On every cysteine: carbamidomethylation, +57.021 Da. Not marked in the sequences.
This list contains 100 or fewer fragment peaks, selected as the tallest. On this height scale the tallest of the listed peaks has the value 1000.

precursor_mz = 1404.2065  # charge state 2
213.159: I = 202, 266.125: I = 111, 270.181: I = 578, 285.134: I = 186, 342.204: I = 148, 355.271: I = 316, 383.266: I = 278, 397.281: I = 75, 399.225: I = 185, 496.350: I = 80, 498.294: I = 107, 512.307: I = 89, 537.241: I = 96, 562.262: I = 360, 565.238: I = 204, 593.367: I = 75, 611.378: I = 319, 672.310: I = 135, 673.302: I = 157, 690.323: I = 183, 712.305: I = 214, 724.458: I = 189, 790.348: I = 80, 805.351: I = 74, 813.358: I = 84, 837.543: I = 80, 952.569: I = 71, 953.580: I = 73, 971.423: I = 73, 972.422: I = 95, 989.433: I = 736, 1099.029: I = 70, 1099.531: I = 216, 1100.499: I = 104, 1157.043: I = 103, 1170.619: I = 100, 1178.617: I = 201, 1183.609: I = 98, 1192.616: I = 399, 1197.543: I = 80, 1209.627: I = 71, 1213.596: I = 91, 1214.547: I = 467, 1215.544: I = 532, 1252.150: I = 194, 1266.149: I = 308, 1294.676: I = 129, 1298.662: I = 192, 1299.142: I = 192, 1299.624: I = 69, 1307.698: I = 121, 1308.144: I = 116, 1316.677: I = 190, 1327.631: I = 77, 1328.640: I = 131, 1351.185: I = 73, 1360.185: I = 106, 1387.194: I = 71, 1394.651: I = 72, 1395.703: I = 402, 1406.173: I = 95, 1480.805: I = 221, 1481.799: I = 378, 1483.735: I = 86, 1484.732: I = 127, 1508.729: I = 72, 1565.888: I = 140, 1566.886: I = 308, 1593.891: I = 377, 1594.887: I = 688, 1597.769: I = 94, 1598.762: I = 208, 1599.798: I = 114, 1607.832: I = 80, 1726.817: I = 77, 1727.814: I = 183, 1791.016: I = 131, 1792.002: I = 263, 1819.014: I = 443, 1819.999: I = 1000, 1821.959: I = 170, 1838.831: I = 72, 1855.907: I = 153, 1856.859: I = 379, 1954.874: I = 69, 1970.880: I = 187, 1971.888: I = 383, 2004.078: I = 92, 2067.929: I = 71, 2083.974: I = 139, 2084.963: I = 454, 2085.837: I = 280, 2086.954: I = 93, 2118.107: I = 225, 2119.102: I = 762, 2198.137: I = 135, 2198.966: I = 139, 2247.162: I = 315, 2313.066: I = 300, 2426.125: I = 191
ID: LVGILDILDEENRLPQPSDQHFTSA
Assignment confidence: almost certain, 99%
Modified residues: none | Molecular formula: C123H195N33O42 | Monoisotopic mass: 2806.4137 Da | Intensity explained: 50% | Bonds covered: 17 of 24 | Organism: Homo sapiens | Cleavage: one end was not made by the enzyme
What each peak is: 562.26 [y5]; 690.32 [y6]; 805.35 [y7]; 989.43 [y9]; 1214.55 [y11]; 1327.63 [y12]; 1483.74 [y13]; 1597.77 [y14]; 1726.82 [y15]; 1970.88 [y17]; 2083.97 [y18]; 1099.03 [y19^2+]; 213.16 [b2]; 270.18 [b3]; 383.27 [b4]; 496.35 [b5]; 611.38 [b6]; 724.46 [b7]; 837.54 [b8]; 952.57 [b9]; 1480.81 [b13]; 1593.89 [b14]; 1819.01 [b16]; 2118.11 [b19]; 672.31 [y6-H2O]; 673.30 [y6-NH3]; 971.42 [y9-H2O]; 1838.83 [y16-NH3]; 593.37 [b6-H2O]; 1183.61 [b21-NH3^2+]; 1351.19 [b24-NH3^2+]; 355.27 [a4]; 1565.89 [a14]; 1791.02 [a16]; 1395.70 [p-NH3^2+]; 342.20 [ILD internal]; 399.23 [GILD internal]; 565.24 [PSDQH internal]; 712.31 [PSDQHF internal]; 953.58 [b9 M+1]; 1215.54 [y11 M+1]; 1481.80 [b13 M+1]; 1484.73 [y13 M+1]; 1594.89 [b14 M+1]; 1971.89 [y17 M+1]

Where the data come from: The sample was obtained from Homo sapiens. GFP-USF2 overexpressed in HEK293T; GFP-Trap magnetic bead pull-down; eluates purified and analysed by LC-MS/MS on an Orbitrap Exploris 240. Sample details: strain: HEK293T; material: cells; genotype: overexpression of GFP-USF2; treatment: GFP-Trap pull-down (bait GFP-USF2); extract: GFP-Trap eluate. Protease used: trypsin. MS2 spectra: HCD, acquired on Orbitrap Exploris 240.